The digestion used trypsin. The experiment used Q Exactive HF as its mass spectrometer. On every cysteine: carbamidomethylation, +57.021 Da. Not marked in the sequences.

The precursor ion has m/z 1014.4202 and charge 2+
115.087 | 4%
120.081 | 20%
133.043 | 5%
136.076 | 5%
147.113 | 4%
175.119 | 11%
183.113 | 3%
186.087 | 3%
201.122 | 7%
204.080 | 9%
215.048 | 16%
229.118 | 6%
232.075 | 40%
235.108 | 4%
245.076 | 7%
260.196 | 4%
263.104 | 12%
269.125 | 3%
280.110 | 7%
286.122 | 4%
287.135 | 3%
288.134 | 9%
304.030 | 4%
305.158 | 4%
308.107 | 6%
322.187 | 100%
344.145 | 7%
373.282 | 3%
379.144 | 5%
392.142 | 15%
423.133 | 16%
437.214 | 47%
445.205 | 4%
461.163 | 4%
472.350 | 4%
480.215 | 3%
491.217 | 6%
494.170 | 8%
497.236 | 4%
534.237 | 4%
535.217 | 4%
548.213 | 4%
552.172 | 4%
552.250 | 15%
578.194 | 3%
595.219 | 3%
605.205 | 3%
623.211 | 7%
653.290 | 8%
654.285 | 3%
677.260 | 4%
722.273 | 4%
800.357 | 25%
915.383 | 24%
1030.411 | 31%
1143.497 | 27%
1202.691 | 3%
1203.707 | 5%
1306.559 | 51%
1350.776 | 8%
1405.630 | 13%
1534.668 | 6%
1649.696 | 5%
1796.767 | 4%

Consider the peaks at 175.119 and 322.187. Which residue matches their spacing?
The gap comes to 147.068. The residue that fits is phenylalanine (F), residue mass 147.068.

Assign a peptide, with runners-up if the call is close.
ACFDEVYIDDFTN[Deamidated]DFR
ID confidence: near certain, 99%

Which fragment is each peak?
120.081 F immonium, 133.043 C(cam) immonium, 136.076 Y immonium, 175.119 y1+, 201.122 EV-CO internal, 204.080 a2+, 229.118 EV internal, 232.075 b2+, 235.108 FD-CO internal, 245.076 DE internal, 263.104 FD internal, 280.110 CF-CO internal, 305.158 y2-NH3+, 308.107 CF internal, 322.187 y2+, 344.145 DEV internal, 379.144 b3+, 392.142 FDE internal, 423.133 CFD internal, 437.214 y3+, 491.217 FDEV internal, 494.170 b4+, 535.217 y4-NH3+, 552.172 CFDE internal, 595.219 a5+, 605.205 b5-H2O+, 623.211 b5+, 653.290 y5+, 800.357 y6+, 915.383 y7+, 1030.411 y8+, 1143.497 y9+, 1306.559 y10+, 1405.630 y11+, 1534.668 y12+, 1649.696 y13+, 1796.767 y14+

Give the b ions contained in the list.
b2, b3, b4 and b5.

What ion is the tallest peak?
Ion: y2+. m/z: 322.187. Corresponds to the last 2 residues (FR), charge 1+.